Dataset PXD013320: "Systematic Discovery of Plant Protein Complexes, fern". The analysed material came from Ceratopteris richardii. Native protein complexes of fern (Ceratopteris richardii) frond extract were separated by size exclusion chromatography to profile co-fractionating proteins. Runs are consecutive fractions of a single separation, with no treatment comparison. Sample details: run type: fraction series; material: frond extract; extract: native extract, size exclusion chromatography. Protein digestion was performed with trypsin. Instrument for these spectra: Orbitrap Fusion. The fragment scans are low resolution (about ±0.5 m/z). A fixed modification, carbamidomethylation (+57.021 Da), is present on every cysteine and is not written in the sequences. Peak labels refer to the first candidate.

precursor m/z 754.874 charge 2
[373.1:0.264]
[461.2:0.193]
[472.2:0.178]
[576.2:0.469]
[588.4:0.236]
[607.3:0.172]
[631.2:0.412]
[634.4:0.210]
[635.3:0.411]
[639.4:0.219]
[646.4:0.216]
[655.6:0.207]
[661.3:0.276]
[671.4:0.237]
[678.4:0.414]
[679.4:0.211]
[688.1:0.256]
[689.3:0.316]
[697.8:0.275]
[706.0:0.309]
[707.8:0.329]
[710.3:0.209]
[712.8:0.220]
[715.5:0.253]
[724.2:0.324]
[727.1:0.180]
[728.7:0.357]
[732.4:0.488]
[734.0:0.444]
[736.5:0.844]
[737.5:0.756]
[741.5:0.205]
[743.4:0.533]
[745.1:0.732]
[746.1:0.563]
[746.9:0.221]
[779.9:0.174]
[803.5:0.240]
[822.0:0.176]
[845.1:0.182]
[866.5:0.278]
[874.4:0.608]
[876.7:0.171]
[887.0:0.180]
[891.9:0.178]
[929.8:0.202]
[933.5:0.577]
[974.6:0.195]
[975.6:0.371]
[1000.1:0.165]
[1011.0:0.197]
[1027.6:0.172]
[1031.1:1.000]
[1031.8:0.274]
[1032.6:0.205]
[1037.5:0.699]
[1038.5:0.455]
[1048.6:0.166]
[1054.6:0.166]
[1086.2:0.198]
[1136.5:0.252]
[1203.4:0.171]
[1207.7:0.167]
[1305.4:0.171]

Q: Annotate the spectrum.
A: y4 at 461.2, y5 at 576.2, y6 at 689.3, y8 at 874.4, y9 at 1037.5, y10 at 1136.5, y11 at 1207.7, b4 at 373.1, b5 at 472.2, b6 at 635.3, b9 at 933.5, b10 at 1048.6, y6-H2O at 671.4, b8-NH3 at 803.5, a6 at 607.3, y9 13C at 1038.5

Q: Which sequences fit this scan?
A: GMLAVYNALDEQGK [0.99]

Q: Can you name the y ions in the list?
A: y4, y5, y6, y8, y9, y10 and y11.